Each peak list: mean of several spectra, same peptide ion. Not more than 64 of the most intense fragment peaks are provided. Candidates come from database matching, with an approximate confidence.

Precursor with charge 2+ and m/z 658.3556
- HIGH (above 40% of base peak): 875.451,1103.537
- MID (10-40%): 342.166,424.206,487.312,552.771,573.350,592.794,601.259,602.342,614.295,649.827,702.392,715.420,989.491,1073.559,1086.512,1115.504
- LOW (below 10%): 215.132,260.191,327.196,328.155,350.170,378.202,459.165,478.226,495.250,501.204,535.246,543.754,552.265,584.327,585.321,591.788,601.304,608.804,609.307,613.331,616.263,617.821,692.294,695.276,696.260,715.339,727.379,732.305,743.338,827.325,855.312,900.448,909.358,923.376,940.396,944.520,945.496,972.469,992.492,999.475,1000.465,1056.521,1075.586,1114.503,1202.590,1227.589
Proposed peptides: {"VINNC(+57.02)LDNLIK": 0.99}
Modifications: carbamidomethylation on C5
Chemical formula: C56H98N16O18S
Monoisotopic mass: 1314.6966 Da
Cleavages seen: 8 of 10
Peak annotations: {"y2": 260.191, "b3": 327.196, "internal INN": 342.166, "b4-NH3": 424.206, "y4": 487.312, "y8²⁺": 495.250, "y9-NH3²⁺": 543.754, "y9²⁺": 552.265, "y5-H2O": 584.327, "y5-NH3": 585.321, "b5": 601.259, "y5": 602.342, "y10²⁺": 608.804, "y10²⁺+i": 609.307, "precursor-NH3²⁺": 649.827, "y6": 715.420, "y7": 875.451, "y8-NH3": 972.469, "y8": 989.491, "y9-NH3": 1086.512, "y9": 1103.537}

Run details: The sample is from Zea mays. Fragment ions were generated by CID.